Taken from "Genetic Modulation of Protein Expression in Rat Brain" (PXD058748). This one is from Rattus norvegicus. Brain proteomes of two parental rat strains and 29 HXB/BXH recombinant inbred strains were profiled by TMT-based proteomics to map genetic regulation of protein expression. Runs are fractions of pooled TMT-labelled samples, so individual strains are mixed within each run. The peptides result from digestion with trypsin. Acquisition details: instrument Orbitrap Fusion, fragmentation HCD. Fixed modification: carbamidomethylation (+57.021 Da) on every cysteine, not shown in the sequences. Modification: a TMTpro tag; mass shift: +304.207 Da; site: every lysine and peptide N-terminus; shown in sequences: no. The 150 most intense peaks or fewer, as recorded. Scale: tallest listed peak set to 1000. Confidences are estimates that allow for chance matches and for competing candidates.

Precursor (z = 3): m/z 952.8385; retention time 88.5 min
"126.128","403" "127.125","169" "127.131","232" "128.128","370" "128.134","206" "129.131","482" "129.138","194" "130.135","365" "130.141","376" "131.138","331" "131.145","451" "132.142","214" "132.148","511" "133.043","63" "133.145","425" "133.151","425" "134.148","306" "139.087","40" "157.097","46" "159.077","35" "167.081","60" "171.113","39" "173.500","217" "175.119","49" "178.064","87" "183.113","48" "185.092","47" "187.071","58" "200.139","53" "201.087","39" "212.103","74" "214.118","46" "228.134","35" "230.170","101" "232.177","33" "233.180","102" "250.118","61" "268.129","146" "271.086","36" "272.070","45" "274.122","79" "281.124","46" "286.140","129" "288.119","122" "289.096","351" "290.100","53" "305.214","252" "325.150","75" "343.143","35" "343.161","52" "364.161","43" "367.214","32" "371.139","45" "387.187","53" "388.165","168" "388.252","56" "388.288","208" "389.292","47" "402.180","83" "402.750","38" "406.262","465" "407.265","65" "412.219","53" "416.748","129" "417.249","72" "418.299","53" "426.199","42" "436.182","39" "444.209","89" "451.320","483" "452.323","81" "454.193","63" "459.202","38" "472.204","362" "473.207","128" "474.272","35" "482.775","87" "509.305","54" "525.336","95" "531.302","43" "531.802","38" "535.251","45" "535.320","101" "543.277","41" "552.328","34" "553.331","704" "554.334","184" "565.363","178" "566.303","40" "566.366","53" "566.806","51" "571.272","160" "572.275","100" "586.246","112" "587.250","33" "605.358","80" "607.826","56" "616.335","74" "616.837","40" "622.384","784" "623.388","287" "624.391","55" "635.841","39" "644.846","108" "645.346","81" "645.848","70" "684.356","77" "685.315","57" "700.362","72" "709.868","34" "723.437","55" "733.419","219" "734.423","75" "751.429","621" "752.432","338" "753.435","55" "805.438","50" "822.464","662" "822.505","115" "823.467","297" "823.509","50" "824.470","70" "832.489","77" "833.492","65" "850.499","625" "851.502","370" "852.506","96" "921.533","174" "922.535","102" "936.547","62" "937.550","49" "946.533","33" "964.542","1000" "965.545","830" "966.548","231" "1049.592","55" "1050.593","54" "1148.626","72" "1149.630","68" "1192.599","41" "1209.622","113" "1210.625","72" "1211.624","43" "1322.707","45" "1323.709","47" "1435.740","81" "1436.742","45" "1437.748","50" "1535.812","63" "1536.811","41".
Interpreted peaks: b(6) at 964.542, b(6) isotope at 965.545, y(3) at 622.384, b(2) at 553.331, y(5) at 822.464, b(5) at 850.499, b(4) at 751.429, tag reporter at 132.148, y(1) at 451.320, tag reporter at 129.131, b(1) at 406.262, tag reporter at 131.145, tag reporter at 133.145, tag reporter at 133.151, tag reporter at 126.128, tag reporter at 130.141, b(5) isotope at 851.502, tag reporter at 128.128, tag reporter at 130.135, internal PSTGE at 472.204, internal CQ at 289.096, b(4) isotope at 752.432, tag reporter at 131.138, tag reporter at 134.148, y(5) isotope at 823.467, y(3) isotope at 623.388, whole tag at 305.214, tag reporter at 127.131, b(6) 2nd isotope at 966.548, b(4)-H2O at 733.419, tag reporter at 132.142, tag reporter at 128.134, tag reporter at 129.138, b(2) isotope at 554.334, y(2) at 565.363, y(6) at 921.533, tag reporter at 127.125, internal CQV at 388.165, internal PSTGEV at 571.272, internal PST-H2O at 268.129, internal PST at 286.140, internal PSTGE isotope at 473.207, internal TGE at 288.119, a(5) at 822.505, y(8) at 1209.622, y(6) isotope at 922.535, b(2)-H2O at 535.320, internal PSTGEV isotope at 572.275, b(5) 2nd isotope at 852.506, a(2) at 525.336, internal ICQ at 402.180, b(11) at 1435.740, y(1) isotope at 452.323, y(3)-NH3 at 605.358, internal IC at 274.122, b(5)-H2O at 832.489, b(4)-H2O isotope at 734.423, internal NP at 212.103, b(8) at 1148.626, y(8) isotope at 1210.625, y(5) 2nd isotope at 824.470, b(8) isotope at 1149.630, b(5)-H2O isotope at 833.492, b(1) isotope at 407.265, C(cam) immonium at 133.043, a(6) at 936.547, internal PS-H2O at 167.081, internal GE at 187.071, a(4) at 723.437, y(7) at 1049.592, y(3) 2nd isotope at 624.391, b(4) 2nd isotope at 753.435, y(7) isotope at 1050.593, y(2) isotope at 566.366, internal QV-CO at 200.139, internal TGEV at 387.187, internal CQ isotope at 290.100, internal PTVN at 412.219, internal PSTG at 343.161, y(5)-NH3 at 805.438, b(11) 2nd isotope at 1437.748, a(5) isotope at 823.509, a(6) isotope at 937.550, internal PS at 185.092, y(9) isotope at 1323.709, internal VN at 214.118, internal PS-CO at 157.097, y(9) at 1322.707, b(11) isotope at 1436.742, y(8) 2nd isotope at 1211.624, y(8)-NH3 at 1192.599, internal VA at 171.113, internal AE at 201.087, internal CQVA at 459.202, internal QV at 228.134, internal TG at 159.077, b(6)-H2O at 946.533, y(4)-H2O++ at 367.214
Possible peptides:
#1 TFPTVNPSTGEVICQVAEGNK 0.99
Chemical formula: C112[13C]14H204N28[15N]4O40S
Monoisotopic mass: 2855.4984 Da
Precursor error: -1.7 ppm
Share of listed intensity explained: 85%
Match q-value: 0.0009
Organism: Rattus norvegicus
Measured neutral mass: 2855.494 Da